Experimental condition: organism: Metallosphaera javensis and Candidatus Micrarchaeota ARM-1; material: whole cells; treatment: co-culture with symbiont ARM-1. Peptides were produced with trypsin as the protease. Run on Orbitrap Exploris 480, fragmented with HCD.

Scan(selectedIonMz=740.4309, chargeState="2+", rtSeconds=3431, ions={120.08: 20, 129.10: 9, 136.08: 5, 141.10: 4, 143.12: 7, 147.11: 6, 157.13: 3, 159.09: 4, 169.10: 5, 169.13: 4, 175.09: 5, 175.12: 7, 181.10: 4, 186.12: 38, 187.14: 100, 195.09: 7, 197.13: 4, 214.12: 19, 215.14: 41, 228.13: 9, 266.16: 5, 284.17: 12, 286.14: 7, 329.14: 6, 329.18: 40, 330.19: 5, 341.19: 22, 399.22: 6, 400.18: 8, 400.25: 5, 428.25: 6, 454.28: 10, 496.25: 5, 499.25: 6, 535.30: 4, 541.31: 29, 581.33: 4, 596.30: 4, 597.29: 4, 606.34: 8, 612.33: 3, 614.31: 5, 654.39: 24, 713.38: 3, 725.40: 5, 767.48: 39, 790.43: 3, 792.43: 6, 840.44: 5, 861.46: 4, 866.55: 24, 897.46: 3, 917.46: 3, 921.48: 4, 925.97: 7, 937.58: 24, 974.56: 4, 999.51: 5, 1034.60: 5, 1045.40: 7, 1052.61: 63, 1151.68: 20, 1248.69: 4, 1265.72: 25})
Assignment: TLNVDAVIISIGHK
Est. probability: 99%
Other candidates: -
Formula: C66H114N18O20; Precursor error: +1.1 ppm; Explained intensity: 80%; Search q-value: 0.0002; Measured neutral mass: 1478.847 Da; Order taken from the database: T1-L2
Marked peaks:
y1-H2O+	129.10
y1+	147.11
internal NV-CO	186.12
a2+	187.14
internal GH	195.09
b2-H2O+	197.13
internal NV	214.12
b2+	215.14
internal LN	228.13
y2-H2O+	266.16
y2+	284.17
internal VDA	286.14
internal NVD	329.14
b3+	329.18
y3+	341.19
internal DAVI	399.22
internal NVDA	400.18
a4+	400.25
b4+	428.25
y4+	454.28
y5+	541.31
b6-H2O+	596.30
b6-NH3+	597.29
b6+	614.31
y6+	654.39
b7+	713.38
y7+	767.48
y8+	866.55
y9+	937.58
y10-H2O+	1034.60
y10+	1052.61
y11+	1151.68
y12-NH3+	1248.69
y12+	1265.72